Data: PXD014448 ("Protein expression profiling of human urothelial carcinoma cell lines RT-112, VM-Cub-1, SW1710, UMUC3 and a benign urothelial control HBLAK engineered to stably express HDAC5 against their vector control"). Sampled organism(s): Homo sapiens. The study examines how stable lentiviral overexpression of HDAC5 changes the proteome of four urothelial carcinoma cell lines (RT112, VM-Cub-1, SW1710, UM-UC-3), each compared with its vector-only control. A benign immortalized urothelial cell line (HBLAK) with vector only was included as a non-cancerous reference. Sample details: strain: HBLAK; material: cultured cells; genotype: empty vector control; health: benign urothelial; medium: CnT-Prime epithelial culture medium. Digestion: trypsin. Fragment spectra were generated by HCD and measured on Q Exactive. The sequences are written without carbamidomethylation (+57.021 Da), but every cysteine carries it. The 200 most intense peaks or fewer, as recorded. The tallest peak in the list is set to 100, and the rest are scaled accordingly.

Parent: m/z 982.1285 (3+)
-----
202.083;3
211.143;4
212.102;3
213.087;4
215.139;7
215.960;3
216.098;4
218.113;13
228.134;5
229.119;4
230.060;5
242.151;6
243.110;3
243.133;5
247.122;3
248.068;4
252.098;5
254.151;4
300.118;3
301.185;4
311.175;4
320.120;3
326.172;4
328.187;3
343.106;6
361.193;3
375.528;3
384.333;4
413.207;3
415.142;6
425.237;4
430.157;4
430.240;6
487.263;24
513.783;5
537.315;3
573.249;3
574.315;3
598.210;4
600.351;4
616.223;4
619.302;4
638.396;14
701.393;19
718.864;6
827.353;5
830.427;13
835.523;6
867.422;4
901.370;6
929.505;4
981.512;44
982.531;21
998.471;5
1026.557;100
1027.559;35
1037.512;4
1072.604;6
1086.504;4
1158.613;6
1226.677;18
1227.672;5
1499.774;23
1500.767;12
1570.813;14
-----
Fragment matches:
1026.557  y10
1027.559  y10 13C
487.263  y5
1499.774  y15
701.393  y7
1226.677  y12
1570.813  y16
830.427  y8
1500.767  y15 13C
215.139  int. TL
430.240  y4
343.106  b3-H2O
242.151  int. LAG
230.060  int. SC-H2O
1227.672  y12 13C
513.783  y10^2
213.087  int. PD
211.143  int. LP
216.098  int. AGS
929.505  y9
600.351  y6
616.223  int. PDSDNS
248.068  int. SC
326.172  int. PVE
229.119  int. VE
300.118  int. PDS
202.083  int. NS
Suggested sequence: [Acetyl]-ASCPDSDNSWVLAGSESLPVETLGPASR 0.90
Mods: acetylation on the N-terminus | Elemental formula: C124H194N34O47S | Explained intensity: 59% | Bonds covered: 10 of 27 | Taxon: Homo sapiens